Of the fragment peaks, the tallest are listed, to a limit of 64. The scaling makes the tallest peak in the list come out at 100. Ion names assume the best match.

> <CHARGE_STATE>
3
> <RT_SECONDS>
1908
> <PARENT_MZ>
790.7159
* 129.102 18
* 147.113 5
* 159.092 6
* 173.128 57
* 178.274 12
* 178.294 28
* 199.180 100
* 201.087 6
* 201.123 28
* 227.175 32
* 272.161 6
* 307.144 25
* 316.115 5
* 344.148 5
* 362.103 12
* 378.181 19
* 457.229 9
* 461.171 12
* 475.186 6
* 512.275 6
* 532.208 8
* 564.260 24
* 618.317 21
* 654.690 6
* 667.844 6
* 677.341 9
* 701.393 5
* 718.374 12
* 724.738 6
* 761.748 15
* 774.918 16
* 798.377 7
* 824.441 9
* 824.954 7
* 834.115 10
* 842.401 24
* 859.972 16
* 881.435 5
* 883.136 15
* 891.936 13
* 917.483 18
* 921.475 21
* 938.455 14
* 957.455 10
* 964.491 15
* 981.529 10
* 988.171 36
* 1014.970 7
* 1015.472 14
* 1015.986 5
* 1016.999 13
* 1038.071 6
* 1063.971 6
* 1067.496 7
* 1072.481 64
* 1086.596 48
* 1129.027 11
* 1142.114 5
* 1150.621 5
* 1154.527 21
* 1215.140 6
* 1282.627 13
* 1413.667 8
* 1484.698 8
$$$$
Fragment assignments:
y1-H2O 129.102
y1 147.113
W immonium 159.092
a2 199.180
b2 227.175
y2 307.144
int IDD 344.148
int DDM 362.103
y3 378.181
b4 457.229
int DDMV 461.171
int IDDM 475.186
y4 564.260
y5 677.341
y14-NH3²⁺ 798.377
y15²⁺ 842.401
y7 881.435
y16²⁺ 891.936
y8 938.455
y18²⁺ 1014.970
y18²⁺ M+1 1015.472
y19-NH3²⁺ 1063.971
y9 1067.496
y19²⁺ 1072.481
y20²⁺ 1129.027
y10 1154.527
y11 1282.627
y12 1413.667
y13 1484.698
Rank 1: LIDDMVAQAMKSEGGFIWAC[+57.0215]K
Confidence: 99%
Calculated monoisotopic mass: 2369.1218 Da; Share of listed intensity explained: 50%; Bonds covered: 18 of 20; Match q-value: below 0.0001; Protein's organism: Mus musculus; Residues whose order the peaks leave open: A7-Q8, G15-F16

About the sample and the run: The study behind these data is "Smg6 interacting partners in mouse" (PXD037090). In terms of species, the sample is from Mus musculus. Sample conditions: material: chromatoid body from testis; genotype: Smg6 germ-cell conditional knockout (Ngn3-Cre); extract: DDX4 immunoprecipitation (chromatoid body isolation). The protein sample was treated with trypsin for digestion. Instrument: LTQ Orbitrap Elite; fragmentation: HCD.